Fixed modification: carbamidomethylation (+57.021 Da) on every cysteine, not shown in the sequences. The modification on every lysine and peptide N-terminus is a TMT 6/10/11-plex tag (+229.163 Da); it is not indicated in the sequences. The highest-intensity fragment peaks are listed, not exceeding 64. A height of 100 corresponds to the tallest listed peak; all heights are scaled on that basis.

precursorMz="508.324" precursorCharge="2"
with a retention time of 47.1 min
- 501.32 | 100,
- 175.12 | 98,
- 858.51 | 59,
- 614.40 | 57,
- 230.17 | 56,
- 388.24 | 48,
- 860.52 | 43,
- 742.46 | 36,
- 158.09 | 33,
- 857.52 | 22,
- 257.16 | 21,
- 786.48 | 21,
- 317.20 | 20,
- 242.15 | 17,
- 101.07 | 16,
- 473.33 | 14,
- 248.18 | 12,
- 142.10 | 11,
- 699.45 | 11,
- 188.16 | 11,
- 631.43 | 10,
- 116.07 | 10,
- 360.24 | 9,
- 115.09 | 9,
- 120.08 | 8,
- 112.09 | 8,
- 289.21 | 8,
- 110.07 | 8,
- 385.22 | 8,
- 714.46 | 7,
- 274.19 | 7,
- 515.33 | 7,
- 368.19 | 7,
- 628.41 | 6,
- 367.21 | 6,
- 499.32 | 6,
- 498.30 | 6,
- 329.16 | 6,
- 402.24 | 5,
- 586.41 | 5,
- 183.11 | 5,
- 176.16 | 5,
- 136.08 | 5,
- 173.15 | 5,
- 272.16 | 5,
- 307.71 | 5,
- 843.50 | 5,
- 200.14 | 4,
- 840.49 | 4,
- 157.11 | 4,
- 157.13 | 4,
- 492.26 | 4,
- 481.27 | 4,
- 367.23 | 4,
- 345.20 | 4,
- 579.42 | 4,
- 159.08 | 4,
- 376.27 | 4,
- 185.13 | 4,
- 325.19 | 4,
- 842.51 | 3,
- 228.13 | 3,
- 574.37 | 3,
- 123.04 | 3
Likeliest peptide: SAILQVR (99%)
Calculated mass: 1014.6389 Da
Share of listed intensity explained: 66%
Backbone bonds with an ion: 6 of 6
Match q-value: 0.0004
Source protein: RNA-binding protein NOB1 (Nob1, Q8BW10)
Residues: 373-379
Residues the ladder does not order: none
Explained peaks: 175.12 is y1, 274.19 is y2, 402.24 is y3, 515.33 is y4, 628.41 is y5, 699.45 is y6, 317.20 is b1, 388.24 is b2, 501.32 is b3, 614.40 is b4, 742.46 is b5, 157.11 is y1-H2O, 158.09 is y1-NH3, 257.16 is y2-NH3, 385.22 is y3-NH3, 498.30 is y4-NH3, 289.21 is a1, 360.24 is a2, 473.33 is a3, 586.41 is a4, 714.46 is a5, 499.32 is precursor-H2O++, 157.13 is internal AI-CO, 185.13 is internal AI, 200.14 is internal QV-CO, 228.13 is internal QV, 242.15 is internal LQ, 101.07 is Imm-Q, 112.09 is Imm-R-NH3, 230.17 is whole tag

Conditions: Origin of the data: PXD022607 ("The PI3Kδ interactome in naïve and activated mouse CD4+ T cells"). The sample is from Mus musculus. Affinity purification of biotin-tagged PI3K p110δ from primary mouse CD4+ T cells, compared with control purifications from BirA-only mice, identifies the p110δ interactome. Purifications from unstimulated and TCR-stimulated cells were compared, and the interactome of naïve CD4+ T cells was compared with that of IL-2-expanded T cell blasts. Three independent experiments were TMT10plex-labelled and pooled. Sample details: material: CD4+ T cell blasts; extract: streptavidin affinity purification; mixed: p110δ-AviTag vs control pull-down, unstimulated vs TCR-stimulated. The digesting enzyme was trypsin. Which instrument and fragmentation? Q Exactive Plus and HCD.